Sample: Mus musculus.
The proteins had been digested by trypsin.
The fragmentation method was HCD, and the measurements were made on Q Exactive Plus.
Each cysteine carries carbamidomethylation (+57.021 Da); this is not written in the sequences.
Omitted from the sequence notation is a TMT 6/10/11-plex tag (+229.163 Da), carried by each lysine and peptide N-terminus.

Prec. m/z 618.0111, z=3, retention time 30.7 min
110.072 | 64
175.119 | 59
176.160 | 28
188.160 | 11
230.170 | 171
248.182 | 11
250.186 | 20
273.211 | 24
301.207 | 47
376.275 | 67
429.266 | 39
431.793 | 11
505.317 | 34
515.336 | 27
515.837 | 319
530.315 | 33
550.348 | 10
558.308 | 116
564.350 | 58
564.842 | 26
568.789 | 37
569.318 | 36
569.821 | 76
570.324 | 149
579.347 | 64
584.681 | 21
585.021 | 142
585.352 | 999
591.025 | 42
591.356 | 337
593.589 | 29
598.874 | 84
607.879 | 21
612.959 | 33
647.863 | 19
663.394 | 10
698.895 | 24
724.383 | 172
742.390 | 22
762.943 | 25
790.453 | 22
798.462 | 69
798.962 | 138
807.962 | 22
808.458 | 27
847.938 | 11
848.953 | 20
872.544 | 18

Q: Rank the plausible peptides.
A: AQEPS[Phospho]PAKEK, 99%

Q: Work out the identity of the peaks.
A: 230.170 [intact tag], 273.211 [a1], 301.207 [b1], 376.275 [y1], 429.266 [b2], 431.793 [y3++], 505.317 [y2], 515.837 [y5++], 530.315 [a3], 550.348 [y6-H3PO4++], 558.308 [b3], 585.352 [precursor-H3PO4+++], 598.874 [y7-H3PO4++], 647.863 [y7++], 663.394 [y8-H3PO4++], 724.383 [b5-H3PO4]

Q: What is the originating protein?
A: Ubiquitin carboxyl-terminal hydrolase 42 (Usp42, B2RQC2), residues 932 to 941.

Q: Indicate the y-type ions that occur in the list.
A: y1, y2, y3, y5 and y7.

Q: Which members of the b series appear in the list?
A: b1, b2 and b3.

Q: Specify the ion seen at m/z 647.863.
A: m/z: 647.863 | Ion: y7++ | Description: the last 7 residues (PSPAKEK), charge 2+